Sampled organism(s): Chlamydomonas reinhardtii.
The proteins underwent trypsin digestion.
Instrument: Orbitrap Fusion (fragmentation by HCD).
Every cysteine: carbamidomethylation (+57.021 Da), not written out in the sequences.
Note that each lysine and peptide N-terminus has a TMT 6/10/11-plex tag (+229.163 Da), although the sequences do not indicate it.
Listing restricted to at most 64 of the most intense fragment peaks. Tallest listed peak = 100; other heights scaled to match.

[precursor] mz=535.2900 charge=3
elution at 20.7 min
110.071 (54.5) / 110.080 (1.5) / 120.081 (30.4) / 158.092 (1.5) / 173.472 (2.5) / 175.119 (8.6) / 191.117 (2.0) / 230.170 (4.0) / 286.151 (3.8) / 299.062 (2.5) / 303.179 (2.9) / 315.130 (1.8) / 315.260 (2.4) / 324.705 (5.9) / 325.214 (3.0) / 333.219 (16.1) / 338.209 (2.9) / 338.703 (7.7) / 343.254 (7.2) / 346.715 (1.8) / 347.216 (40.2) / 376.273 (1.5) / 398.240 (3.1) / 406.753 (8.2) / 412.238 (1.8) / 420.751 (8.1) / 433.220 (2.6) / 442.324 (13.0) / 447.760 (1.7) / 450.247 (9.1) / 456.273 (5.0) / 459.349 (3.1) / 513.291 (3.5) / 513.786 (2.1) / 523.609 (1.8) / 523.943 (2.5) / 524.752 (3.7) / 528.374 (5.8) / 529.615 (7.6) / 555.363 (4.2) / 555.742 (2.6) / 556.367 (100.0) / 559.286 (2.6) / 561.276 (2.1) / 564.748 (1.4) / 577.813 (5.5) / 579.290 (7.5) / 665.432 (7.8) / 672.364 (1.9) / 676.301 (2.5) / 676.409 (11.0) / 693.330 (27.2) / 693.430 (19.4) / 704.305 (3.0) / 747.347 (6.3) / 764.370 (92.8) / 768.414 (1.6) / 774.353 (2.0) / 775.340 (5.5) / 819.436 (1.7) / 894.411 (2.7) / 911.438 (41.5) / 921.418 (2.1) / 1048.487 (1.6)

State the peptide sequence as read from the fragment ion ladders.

Precursor m/z 535.2900 at 3+ works out to 1602.848 Da neutral mass.

y ions read from the C-terminal end; the starting point is water plus a proton (19.018):
y1 175.119: +156.101 = R
y2 303.179: +128.060 = Q
y3 450.247: +147.068 = F
y4 579.290: +129.043 = E
y5 693.330: +114.040 = N
y6 764.370: +71.040 = A
y7 911.438: +147.068 = F
Intact peptide (MH+) less the final y ion: 692.42 = an open gap

Stepping through the b ions from the N-terminus, beginning from a proton (1.007):
b1 343.254: +342.247 = L/I with the terminal +229.16
b2 442.324: +99.070 = V
b3 556.367: +114.043 = N
b4 693.430: +137.063 = H

So the match is LVNHFANEFQR, and its mass works out to 1602.847 Da. The ladders do not distinguish L from I.

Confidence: very strong
Labelled peaks: 556.37 (b3) | 764.37 (y6) | 110.07 (imm. H) | 911.44 (y7) | 347.22 (b4++) | 120.08 (imm. F) | 693.33 (y5) | 693.43 (b4) | 442.32 (b2) | 450.25 (y3) | 175.12 (y1) | 420.75 (b5++) | 665.43 (a4) | 338.70 (b4-NH3++) | 529.62 (p-NH3+++) | 579.29 (y4) | 343.25 (b1) | 747.35 (y6-NH3) | 528.37 (a3) | 577.81 (b8++) | 456.27 (b6++) | 230.17 (tag ion) | 286.15 (y2-NH3) | 524.75 (y8++) | 513.29 (b7++) | 303.18 (y2) | 338.21 (b4-H2O++) | 894.41 (y7-NH3) | 433.22 (y3-NH3) | 676.30 (y5-NH3) | 315.26 (a1) | 561.28 (y4-H2O) | 412.24 (b5-NH3++) | 315.13 (internal-ANE) | 447.76 (b6-NH3++) | 158.09 (y1-NH3)